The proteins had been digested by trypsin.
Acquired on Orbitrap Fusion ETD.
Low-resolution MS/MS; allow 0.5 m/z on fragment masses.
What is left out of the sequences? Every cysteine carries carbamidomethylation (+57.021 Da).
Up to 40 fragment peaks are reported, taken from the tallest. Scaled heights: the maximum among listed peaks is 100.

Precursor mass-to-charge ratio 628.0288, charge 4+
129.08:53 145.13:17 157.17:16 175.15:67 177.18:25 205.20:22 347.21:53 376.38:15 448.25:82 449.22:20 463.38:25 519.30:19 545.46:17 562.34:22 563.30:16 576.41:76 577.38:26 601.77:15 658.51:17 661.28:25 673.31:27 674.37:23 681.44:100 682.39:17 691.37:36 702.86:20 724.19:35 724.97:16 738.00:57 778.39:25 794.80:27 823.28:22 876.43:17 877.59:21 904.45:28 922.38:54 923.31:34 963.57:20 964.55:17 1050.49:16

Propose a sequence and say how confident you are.
AGGSGGSDDHRYSNLIGSSDGATGDR (0.99)

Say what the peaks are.
| m/z | ion |
|---|---|
| 681.44 | b14(2+) |
| 448.25 | y4 |
| 576.41 | y6 |
| 175.15 | y1 |
| 738.00 | b15(2+) |
| 922.38 | y10 |
| 129.08 | b2 |
| 347.21 | y3 |
| 691.37 | y7 |
| 923.31 | y10 M+1 |
| 904.45 | y10-H2O |
| 673.31 | y7-H2O |
| 794.80 | b16(2+) or y24(3+) |
| 577.38 | y6 M+1 |
| 778.39 | y8 |
| 823.28 | b10-H2O or b17(2+) |
| 449.22 | y4 M+1 |
| 519.30 | y5 |
| 157.17 | y1-H2O |